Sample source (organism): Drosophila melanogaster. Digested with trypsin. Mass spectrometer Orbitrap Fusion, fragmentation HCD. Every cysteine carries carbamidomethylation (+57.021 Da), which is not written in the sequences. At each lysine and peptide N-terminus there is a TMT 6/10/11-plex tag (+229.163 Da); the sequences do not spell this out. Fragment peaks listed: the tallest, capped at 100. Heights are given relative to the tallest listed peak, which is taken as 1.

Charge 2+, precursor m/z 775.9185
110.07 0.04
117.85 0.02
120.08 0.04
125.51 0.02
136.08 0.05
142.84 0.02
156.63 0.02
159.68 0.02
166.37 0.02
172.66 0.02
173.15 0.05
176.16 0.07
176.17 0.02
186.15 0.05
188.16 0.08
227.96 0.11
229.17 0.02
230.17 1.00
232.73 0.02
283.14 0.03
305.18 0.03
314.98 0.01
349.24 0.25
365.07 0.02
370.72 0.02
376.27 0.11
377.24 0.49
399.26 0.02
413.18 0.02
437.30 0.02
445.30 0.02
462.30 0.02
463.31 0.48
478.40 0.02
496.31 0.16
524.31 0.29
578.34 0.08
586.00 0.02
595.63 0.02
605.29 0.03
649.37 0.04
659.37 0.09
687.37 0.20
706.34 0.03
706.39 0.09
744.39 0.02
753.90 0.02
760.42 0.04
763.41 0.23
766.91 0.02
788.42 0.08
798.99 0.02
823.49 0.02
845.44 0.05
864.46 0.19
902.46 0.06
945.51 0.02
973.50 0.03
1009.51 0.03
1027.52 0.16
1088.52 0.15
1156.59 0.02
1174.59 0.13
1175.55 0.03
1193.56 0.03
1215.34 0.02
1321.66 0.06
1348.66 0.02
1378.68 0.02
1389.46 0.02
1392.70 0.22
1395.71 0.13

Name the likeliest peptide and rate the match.
FFYTGGADSK
Confidence in the match: 99%

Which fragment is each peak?
y1	376.27
y2	463.31
y3	578.34
y4	649.37
y5	706.39
y6	763.41
y7	864.46
y8	1027.52
y9	1174.59
b1	377.24
b2	524.31
b3	687.37
b4	788.42
b5	845.44
b6	902.46
b7	973.50
b8	1088.52
b9	1175.55
y2-H2O	445.30
y8-H2O	1009.51
y9-H2O	1156.59
a1	349.24
a2	496.31
a3	659.37
a4	760.42
a7	945.51
precursor-H2O 2+	766.91
immonium F	120.08
immonium Y	136.08
cleaved tag	230.17

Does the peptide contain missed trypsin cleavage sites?
There are none.

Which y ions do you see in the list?
y1, y2, y3, y4, y5, y6, y7, y8 and y9.